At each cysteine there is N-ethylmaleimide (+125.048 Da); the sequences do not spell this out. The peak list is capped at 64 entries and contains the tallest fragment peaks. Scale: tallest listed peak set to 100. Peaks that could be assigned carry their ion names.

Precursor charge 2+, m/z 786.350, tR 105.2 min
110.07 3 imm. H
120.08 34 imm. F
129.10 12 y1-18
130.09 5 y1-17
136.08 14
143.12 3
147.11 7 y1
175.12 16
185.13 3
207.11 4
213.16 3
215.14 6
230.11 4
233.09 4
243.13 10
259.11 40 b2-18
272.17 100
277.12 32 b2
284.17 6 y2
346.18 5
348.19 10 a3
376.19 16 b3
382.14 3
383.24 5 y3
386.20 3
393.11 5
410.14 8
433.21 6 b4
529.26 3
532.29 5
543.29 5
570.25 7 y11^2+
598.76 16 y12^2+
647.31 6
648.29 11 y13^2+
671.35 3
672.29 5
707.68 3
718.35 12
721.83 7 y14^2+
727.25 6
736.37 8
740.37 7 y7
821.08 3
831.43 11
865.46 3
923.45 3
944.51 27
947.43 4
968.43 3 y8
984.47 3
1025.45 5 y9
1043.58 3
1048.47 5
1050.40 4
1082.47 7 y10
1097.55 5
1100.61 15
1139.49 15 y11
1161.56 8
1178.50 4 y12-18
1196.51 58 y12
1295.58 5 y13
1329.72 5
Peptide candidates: {"(ac)-SFVGGGGCGGQDVHK": "firm"}
Modified residues: acetylation on the N-terminus
Intensity explained: 48%
Bonds covered: 11 of 14
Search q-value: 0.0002
Protein match: Protein MON2 homolog (mon2, Q9VLT1)
Protein's organism: Drosophila melanogaster
Observed mass: 1570.685 Da

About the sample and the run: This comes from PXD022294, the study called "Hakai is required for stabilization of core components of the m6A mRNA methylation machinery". Sample from Drosophila melanogaster. Experimental condition: strain: S2R+; material: cells; genotype: control knockdown (lacZ dsRNA). The peptides result from digestion with trypsin. Acquired on Q Exactive Plus with HCD.